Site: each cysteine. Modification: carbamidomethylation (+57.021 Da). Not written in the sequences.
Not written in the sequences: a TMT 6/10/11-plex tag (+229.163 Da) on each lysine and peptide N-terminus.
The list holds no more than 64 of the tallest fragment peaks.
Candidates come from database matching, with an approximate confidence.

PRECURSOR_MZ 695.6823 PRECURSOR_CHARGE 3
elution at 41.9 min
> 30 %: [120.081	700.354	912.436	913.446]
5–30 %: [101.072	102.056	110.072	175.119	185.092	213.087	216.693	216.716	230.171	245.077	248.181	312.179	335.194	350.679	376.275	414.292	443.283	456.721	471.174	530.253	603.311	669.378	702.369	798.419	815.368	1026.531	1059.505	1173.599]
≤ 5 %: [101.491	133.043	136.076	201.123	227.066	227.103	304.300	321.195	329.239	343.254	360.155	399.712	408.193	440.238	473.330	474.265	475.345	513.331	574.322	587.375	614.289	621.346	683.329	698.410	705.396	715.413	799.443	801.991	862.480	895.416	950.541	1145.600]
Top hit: VNPEEDIFPDPYQHR
Conf.: 0.99
Modifications: only the fixed ones
Elemental formula: C91[13C]4H138N23[15N]O29
Intensity explained: 78%
Cleavages seen: 12 of 14
Protein's organism: Rattus norvegicus
Observed mass: 2084.025 Da
Order not fixed by the main ion series: P3-E4, P11-Y12
Peak identities: 175.119: y1 | 312.179: y2 | 440.238: y3 | 700.354: y5 | 350.679: y5++ | 408.193: y6++ | 912.436: y7 | 456.721: y7++ | 1059.505: y8 | 530.253: y8++ | 329.239: b1 | 443.283: b2 | 669.378: b4 | 798.419: b5 | 913.446: b6 | 1026.531: b7 | 1173.599: b8 | 683.329: y5-NH3 | 895.416: y7-NH3 | 1145.600: a8 | 185.092: int(PD-CO) | 213.087: int(PD) | 227.066: int(ED-H2O) | 227.103: int(PE) | 245.077: int(ED) | 360.155: int(FPD) | 471.174: int(PEED) | 101.072: imm Q | 102.056: imm E | 110.072: imm H | 120.081: imm F | 136.076: imm Y | 230.171: whole tag

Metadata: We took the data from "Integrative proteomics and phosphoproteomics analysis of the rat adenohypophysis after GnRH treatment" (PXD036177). The biological material was derived from Rattus norvegicus. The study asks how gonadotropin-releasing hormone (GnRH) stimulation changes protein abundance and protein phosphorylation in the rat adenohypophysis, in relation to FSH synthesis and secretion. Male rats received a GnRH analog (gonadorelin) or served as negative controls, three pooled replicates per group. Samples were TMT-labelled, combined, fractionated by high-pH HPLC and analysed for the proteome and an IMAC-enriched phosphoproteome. The sample: material: adenohypophysis; multiplexed conditions: negative control and GnRH (gonadorelin) treated. Proteins were digested with trypsin. How were the spectra acquired? On Q Exactive HF, using HCD.